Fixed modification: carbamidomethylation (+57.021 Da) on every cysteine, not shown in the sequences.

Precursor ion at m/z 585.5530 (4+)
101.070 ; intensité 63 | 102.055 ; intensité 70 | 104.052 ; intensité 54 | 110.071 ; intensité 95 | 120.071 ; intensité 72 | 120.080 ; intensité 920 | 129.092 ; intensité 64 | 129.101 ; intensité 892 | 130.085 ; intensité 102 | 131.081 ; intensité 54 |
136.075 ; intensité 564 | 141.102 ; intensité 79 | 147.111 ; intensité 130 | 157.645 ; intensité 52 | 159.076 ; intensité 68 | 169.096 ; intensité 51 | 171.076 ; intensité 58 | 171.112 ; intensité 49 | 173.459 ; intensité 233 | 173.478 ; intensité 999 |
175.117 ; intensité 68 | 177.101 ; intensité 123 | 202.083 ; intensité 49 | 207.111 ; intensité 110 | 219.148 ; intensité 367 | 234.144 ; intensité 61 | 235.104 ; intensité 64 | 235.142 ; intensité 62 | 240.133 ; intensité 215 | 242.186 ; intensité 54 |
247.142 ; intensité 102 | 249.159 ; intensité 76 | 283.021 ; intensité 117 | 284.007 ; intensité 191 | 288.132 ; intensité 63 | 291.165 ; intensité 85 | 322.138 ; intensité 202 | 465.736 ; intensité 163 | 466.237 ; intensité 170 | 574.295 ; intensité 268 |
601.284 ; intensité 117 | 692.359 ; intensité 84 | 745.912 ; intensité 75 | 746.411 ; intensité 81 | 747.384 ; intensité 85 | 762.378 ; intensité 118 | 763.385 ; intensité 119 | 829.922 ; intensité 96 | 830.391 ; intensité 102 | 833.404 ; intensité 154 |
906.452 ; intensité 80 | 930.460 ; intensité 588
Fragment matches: 147.111 = y1+, 234.144 = y2+, 291.165 = y3+, 574.295 = y5+, 762.378 = y7+, 833.404 = y8+, 930.460 = y9+, 465.736 = y9++, 829.922 = y15++, 747.384 = y20+++, 247.142 = b2+, 129.101 = y1-H2O+, 130.085 = y1-NH3+, 692.359 = y13-H2O++, 219.148 = a2+, 131.081 = internal-SA-CO, 141.102 = internal-PA-CO, 159.076 = internal-SA, 169.096 = internal-PA, 242.186 = internal-IK, 322.138 = internal-SAY, 102.055 = imm(E), 120.080 = imm(F), 136.075 = imm(Y), 466.237 = y9++ M+1
Candidates, best first: {"VFSAYIKEVDEKPASTPWGSK": "99%"}
Monoisotopic mass: 2338.1845 Da
Share of listed intensity explained: 62%
Cleavages seen: 10 of 20
From protein: Actin-related protein 2/3 complex subunit 1A (ARPC1A, Q92747)
Residues whose order the peaks leave open: S3-I6, K7-K12, S15-T16, P17-W18

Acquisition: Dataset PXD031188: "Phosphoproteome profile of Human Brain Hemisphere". This sample is of Homo sapiens origin. Conditions of this sample: material: brain, cerebellar vermis; hemisphere: left; extract: TiO2 phosphopeptide enrichment. Protein digestion was performed with trypsin. The mass spectrometer used was Orbitrap Fusion, with HCD as the fragmentation method.